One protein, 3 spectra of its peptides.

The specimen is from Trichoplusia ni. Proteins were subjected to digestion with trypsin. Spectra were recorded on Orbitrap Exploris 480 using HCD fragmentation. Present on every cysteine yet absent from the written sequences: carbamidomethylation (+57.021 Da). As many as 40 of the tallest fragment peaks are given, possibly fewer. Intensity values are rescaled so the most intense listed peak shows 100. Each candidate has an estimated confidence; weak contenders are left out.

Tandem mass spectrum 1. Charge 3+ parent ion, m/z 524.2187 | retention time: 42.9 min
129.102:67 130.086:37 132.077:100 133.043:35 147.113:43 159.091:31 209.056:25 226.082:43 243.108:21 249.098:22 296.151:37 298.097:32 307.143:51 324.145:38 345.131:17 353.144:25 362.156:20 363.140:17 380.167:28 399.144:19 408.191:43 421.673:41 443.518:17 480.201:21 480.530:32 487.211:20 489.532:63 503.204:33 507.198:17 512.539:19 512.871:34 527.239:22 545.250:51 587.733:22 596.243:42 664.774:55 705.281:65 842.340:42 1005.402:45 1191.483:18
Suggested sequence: NQHWYHCHTCK
Estimated confidence: 99%
Fragment ions: {"129.10": "y1-H2O+", "130.09": "y1-NH3+", "133.04": "Imm-C(cam)", "147.11": "y1+", "159.09": "Imm-W", "226.08": "b2-NH3+", "243.11": "b2+", "296.15": "internal HW-CO", "298.10": "internal HC", "307.14": "y2+", "324.15": "internal HW", "353.14": "y5++", "362.16": "b3-H2O+", "363.14": "b3-NH3+", "380.17": "b3+", "399.14": "internal CHT", "408.19": "y3+", "421.67": "y6++", "443.52": "y9+++", "487.21": "internal HWY", "503.20": "y7++", "527.24": "y4-H2O+", "545.25": "y4+", "587.73": "y8-NH3++", "596.24": "y8++", "664.77": "y9++", "705.28": "y5+", "842.34": "y6+", "1005.40": "y7+", "1191.48": "y8+"}

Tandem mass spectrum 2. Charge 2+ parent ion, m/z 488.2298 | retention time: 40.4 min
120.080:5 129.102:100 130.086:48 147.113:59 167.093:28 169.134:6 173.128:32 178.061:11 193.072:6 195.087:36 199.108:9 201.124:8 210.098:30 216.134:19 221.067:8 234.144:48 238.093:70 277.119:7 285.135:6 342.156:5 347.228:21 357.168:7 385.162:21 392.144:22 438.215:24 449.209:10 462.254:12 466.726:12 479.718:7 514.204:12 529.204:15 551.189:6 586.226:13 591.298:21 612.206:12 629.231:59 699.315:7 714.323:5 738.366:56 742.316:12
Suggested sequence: (+43.01)-GHFEDLSK
Estimated confidence: 90%
Fragment ions: {"120.08": "Imm-F", "129.10": "y1-H2O+", "130.09": "y1-NH3+", "147.11": "y1+", "173.13": "internal LS-CO", "201.12": "internal LS", "210.10": "a2+", "216.13": "y2-H2O+", "234.14": "y2+", "238.09": "b2+", "277.12": "internal FE", "285.14": "internal HF", "347.23": "y3+", "357.17": "a3+", "385.16": "b3+", "392.14": "internal FED", "438.22": "y7++", "462.25": "y4+", "479.72": "precursor-NH3++", "514.20": "b4+", "529.20": "internal HFED", "591.30": "y5+", "629.23": "b5+", "714.32": "a6+", "738.37": "y6+", "742.32": "b6+"}

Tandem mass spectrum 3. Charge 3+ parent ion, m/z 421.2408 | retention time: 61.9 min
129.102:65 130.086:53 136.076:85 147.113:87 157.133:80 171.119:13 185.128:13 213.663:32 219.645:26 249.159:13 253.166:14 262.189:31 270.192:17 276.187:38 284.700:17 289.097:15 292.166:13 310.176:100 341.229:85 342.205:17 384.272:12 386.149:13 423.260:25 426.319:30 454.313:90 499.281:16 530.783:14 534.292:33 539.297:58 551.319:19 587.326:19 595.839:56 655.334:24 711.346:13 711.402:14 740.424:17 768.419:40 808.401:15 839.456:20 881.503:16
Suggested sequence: ALRLPCQIYK
Estimated confidence: 99%
Fragment ions: {"129.10": "y1-H2O+", "130.09": "y1-NH3+", "136.08": "Imm-Y", "147.11": "y1+", "157.13": "a2+", "171.12": "b3++", "185.13": "b2+", "270.19": "internal LR", "276.19": "b5++", "289.10": "internal CQ", "292.17": "y2-H2O+", "310.18": "y2+", "341.23": "b3+", "386.15": "internal PCQ", "423.26": "y3+", "426.32": "a4+", "454.31": "b4+", "530.78": "y8-NH3++", "534.29": "y4-NH3+", "539.30": "y8++", "551.32": "y4+", "587.33": "y9-NH3++", "595.84": "y9++", "711.35": "y5+", "711.40": "b6+", "808.40": "y6+", "839.46": "b7+"}

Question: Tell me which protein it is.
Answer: Protein purity of essence (LOC113494523, A0A7E5VK81).